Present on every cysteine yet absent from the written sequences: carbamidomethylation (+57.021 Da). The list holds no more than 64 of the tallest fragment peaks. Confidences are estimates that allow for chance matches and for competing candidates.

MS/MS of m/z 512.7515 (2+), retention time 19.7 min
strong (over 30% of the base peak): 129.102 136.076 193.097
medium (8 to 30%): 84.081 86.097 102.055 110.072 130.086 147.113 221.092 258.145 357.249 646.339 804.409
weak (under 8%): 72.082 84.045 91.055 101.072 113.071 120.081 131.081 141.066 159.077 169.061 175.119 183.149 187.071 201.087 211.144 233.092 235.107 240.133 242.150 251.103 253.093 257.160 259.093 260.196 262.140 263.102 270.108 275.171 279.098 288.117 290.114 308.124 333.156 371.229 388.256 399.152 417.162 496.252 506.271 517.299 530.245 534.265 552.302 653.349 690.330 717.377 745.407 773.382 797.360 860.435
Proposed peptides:
1) GYSAEELQK - very high, 99%
Modifications: none
Explained intensity: 77%
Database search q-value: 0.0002
Labelled peaks: 147.113 -> y1; 275.171 -> y2; 388.256 -> y3; 517.299 -> y4; 646.339 -> y5; 717.377 -> y6; 804.409 -> y7; 221.092 -> b2; 308.124 -> b3; 129.102 -> y1-H2O; 130.086 -> y1-NH3; 257.160 -> y2-H2O; 258.145 -> y2-NH3; 371.229 -> y3-NH3; 290.114 -> b3-H2O; 193.097 -> a2; 131.081 -> internal SA-CO; 141.066 -> internal SA-H2O; 159.077 -> internal SA; 201.087 -> internal AE; 233.092 -> internal YS-H2O; 242.150 -> internal LQ; 251.103 -> internal YS; 259.093 -> internal EE; 270.108 -> internal SAE-H2O; 288.117 -> internal SAE; 417.162 -> internal SAEE; 84.045 -> E-H2O immonium; 84.081 -> K-NH3 immonium; 86.097 -> L/I immonium; 101.072 -> Q immonium; 102.055 -> E immonium; 136.076 -> Y immonium

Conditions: The biological source of the sample is Myxococcus xanthus DK 1622. Experimental condition: strain: DK1622 derivative. Enzyme: trypsin. Acquisition instrument: Q Exactive.